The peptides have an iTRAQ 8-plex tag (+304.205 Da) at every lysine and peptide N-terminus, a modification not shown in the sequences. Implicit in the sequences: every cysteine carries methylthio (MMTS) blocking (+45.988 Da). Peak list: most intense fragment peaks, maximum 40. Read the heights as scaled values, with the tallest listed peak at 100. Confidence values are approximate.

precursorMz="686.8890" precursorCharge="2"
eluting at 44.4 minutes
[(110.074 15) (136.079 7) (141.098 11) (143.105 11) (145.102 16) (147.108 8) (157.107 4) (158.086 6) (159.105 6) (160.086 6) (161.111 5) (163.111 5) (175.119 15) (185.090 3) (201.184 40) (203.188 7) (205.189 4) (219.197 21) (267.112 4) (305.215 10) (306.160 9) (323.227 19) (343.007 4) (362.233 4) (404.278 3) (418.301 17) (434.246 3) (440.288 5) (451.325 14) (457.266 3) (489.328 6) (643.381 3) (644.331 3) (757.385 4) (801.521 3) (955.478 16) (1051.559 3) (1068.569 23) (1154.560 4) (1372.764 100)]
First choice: LAQALHEMR [confident, 99%]
Monoisotopic mass: 1371.7600 Da; Precursor mass error: +2.5 ppm; Bond coverage: 5 of 8; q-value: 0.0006; Protein: Lamin-B1 (LMNB1, P20700); Position in protein: 242-250; Organism: Homo sapiens; Residues whose order the peaks leave open: Q3-L5, H6-E7
Fragment ions: 175.119 (y1) | 306.160 (y2) | 955.478 (y8) | 418.301 (b1) | 489.328 (b2) | 801.521 (b5) | 157.107 (y1-H2O) | 1372.764 (p) | 110.074 (immonium H) | 305.215 (whole tag)

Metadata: Sample from Homo sapiens. Sample details: strain: Calu-3; material: cells. The digesting enzyme was trypsin. Instrument of acquisition: TripleTOF 5600.